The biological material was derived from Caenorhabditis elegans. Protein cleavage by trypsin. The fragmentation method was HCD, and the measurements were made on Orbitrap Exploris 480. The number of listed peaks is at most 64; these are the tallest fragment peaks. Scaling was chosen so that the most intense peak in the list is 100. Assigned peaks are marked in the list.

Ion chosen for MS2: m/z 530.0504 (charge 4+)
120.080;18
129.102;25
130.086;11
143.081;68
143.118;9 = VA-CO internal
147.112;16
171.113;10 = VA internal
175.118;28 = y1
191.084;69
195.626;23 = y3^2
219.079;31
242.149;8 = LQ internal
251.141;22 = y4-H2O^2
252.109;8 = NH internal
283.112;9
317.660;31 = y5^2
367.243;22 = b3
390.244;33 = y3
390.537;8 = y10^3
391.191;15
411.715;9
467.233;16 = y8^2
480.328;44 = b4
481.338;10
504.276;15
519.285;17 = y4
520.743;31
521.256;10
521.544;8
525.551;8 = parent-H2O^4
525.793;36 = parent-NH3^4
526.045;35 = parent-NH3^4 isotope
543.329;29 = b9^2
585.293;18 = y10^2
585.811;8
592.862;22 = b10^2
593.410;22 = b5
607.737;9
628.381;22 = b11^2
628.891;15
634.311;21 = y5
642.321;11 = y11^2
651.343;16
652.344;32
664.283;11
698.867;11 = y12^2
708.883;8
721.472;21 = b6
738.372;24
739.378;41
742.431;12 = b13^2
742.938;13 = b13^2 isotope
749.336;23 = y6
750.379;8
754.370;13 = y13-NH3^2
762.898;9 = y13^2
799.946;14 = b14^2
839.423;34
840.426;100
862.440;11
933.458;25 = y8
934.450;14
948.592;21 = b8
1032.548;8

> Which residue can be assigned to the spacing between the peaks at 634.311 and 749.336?
Here the gap is 115.025, a match for aspartate (D) with its residue mass of 115.027.

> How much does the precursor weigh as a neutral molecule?
The neutral mass is 2116.172 Da, from (m/z − 1.00728) × 4.

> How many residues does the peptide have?
It contains 18 residues.

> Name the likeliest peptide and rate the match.
RPLILQLNHVALDDESKR (prob. 0.99)

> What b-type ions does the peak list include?
b3, b4, b5, b6, b8, b9, b10, b11, b13 and b14.